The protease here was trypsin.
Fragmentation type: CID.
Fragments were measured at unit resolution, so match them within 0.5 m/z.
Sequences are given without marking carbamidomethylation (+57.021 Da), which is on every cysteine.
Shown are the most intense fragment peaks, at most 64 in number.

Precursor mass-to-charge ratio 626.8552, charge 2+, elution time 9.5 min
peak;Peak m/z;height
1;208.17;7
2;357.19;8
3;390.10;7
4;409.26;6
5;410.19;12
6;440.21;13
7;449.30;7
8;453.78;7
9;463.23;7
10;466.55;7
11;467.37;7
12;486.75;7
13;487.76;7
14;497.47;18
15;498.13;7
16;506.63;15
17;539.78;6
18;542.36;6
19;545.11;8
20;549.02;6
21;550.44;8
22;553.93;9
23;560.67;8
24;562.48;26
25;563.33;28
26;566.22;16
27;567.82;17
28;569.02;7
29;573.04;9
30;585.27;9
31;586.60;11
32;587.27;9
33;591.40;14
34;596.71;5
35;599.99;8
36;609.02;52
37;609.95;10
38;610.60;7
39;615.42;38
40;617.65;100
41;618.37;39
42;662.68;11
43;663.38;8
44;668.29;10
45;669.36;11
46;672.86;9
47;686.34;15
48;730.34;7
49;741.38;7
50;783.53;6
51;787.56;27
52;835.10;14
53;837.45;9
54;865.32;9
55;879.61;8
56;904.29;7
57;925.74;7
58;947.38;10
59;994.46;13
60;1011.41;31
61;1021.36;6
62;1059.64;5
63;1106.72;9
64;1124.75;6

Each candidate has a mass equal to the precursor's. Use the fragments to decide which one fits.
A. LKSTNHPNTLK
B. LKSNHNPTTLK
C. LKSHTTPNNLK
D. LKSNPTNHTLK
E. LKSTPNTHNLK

It is C, LKSHTTPNNLK. The b and y ion matches total 7 for A, 6 for B, 14 for C, 8 for D and 8 for E.

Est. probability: 99%
Ions assigned:
357.19: y3-NH3
440.21: b8^2
449.30: b4-NH3
497.47: b9^2 or y9-H2O^2
553.93: b10^2
585.27: y5
617.65: p-H2O^2
668.29: b6
669.36: y6-NH3
686.34: y6
787.56: y7
879.61: b8
994.46: y9-NH3
1011.41: y9
1106.72: b10